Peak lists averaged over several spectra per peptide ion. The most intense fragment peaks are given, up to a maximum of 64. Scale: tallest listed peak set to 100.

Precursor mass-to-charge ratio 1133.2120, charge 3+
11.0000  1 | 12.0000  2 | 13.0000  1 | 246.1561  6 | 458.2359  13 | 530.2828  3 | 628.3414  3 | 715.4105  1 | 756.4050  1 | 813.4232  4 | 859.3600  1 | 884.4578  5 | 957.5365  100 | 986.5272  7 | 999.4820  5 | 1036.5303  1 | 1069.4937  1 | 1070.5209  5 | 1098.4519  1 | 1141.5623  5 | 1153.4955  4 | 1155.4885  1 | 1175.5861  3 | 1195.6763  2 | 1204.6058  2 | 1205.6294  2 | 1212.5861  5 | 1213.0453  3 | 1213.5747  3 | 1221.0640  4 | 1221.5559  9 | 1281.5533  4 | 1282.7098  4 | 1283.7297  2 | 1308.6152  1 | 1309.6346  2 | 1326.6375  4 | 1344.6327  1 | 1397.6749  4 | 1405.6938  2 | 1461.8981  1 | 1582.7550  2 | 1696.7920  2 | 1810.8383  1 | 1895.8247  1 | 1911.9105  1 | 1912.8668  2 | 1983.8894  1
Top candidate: TLSLASGAALAADSGAQTNN(deam)GQANAAADAGQVAPDAR, 55% or TLSLASGAALAADSGAQTN(deam)NGQANAAADAGQVAPDAR, 35%
The doubt is over which residue is modified.
Taxon: Escherichia coli
Labelled peaks under the best match: 246.1561 (y_2), 458.2359 (y_4), 628.3414 (y_6), 756.4050 (y_7), 813.4232 (y_8), 884.4578 (y_9), 999.4820 (y_10), 1070.5209 (y_11), 1141.5623 (y_12), 1212.5861 (y_13), 1326.6375 (y_14), 1397.6749 (y_15), 1582.7550 (y_17), 1912.8668 (y_20), 1221.5559 (y_26(2+)), 1213.5747 (y_13 iso1)

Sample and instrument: The sample derives from Escherichia coli. The technique used to fragment the peptides was HCD.